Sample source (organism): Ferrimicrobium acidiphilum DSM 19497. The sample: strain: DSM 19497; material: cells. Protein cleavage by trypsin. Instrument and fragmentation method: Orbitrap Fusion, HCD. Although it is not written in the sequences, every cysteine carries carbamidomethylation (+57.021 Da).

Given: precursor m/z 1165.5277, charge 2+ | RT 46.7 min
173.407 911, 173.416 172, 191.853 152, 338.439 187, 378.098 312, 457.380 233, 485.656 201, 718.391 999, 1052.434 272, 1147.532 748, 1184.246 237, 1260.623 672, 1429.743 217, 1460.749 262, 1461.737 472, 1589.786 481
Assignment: DDM(+15.99)LSYESLINDAEPFLGER (very likely)
Mods: oxidation on M3; Calculated mass: 2329.0420 Da; Precursor error: -0.5 ppm; Share of listed intensity explained: 57%; Cleavages seen: 6 of 19; Protein match: Long-chain-fatty-acid--CoA ligase (FEAC_00250, A0A0D8FY06); Taxon: Ferrimicrobium acidiphilum; Order taken from the database: D1-M3, L4-Y6, S8-L9, N11-E14, P15-R20
Assignments:
378.098 → b3
718.391 → y6
1052.434 → b9-18
1147.532 → y10
1260.623 → y11
1460.749 → y13
1589.786 → y14